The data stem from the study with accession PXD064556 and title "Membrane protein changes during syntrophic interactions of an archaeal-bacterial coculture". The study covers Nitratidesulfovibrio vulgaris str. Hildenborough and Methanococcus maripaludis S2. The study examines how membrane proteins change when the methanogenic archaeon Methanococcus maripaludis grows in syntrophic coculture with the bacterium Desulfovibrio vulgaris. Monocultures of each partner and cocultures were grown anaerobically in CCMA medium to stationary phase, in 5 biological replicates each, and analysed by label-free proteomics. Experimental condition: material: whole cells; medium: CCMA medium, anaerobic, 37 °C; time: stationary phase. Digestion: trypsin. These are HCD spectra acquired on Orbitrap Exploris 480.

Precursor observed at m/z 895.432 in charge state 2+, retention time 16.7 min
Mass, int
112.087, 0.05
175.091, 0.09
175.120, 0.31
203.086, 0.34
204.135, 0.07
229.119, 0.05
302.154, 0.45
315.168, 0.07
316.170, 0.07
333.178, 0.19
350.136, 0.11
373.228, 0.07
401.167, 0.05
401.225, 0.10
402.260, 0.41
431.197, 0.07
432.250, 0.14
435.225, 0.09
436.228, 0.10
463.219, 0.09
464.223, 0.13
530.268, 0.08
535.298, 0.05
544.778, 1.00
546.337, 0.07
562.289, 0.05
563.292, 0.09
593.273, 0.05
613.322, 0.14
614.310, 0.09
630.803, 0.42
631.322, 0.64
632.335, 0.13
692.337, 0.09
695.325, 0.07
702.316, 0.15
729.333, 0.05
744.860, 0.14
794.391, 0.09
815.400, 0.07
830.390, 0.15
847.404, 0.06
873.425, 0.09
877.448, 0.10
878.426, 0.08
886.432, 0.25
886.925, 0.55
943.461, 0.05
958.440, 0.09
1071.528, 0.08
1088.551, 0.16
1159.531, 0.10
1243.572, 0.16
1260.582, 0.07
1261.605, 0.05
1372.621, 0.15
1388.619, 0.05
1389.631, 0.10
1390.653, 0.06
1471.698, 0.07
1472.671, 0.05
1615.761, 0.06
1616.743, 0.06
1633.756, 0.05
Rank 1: MAVVEGDLQTDNDARR
Match probability: 99%
Modified residues: none
Elemental formula: C71H120N24O28S
Bonds covered: 10 of 15
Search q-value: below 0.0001
Protein match: Hydrogenase accessory protein HypB (hypB, Q729M1)
Organism: Nitratidesulfovibrio vulgaris
Order taken from the database: M1-A2, G6-D7, T10-D11, N12-D13, A14-R15
Fragment assignments: R-17 immonium at 112.087 | a2 at 175.091 | y1 at 175.120 | b2 at 203.086 | internal-VE at 229.119 | b3 at 302.154 | a4 at 373.228 | internal-VEGD at 401.167 | b4 at 401.225 | y3 at 402.260 | b5 at 530.268 | y9^2 at 544.778 | y5-18 at 613.322 | y5-17 at 614.310 | y11^2 at 630.803 | y5 at 631.322 | y12^2 at 695.325 | b7 at 702.316 | y6-17 at 729.333 | y13^2 at 744.860 | y14^2 at 794.391 | b8 at 815.400 | y7-17 at 830.390 | y7 at 847.404 | prec-18^2 at 886.432 | prec-17^2 at 886.925 | b9 at 943.461 | y8-17 at 958.440 | y9-17 at 1071.528 | y9 at 1088.551 | b11 at 1159.531 | y11-17 at 1243.572 | y11 at 1260.582 | y12-17 at 1372.621 | b13 at 1388.619 | y12 at 1389.631 | y13-17 at 1471.698 | b15 at 1615.761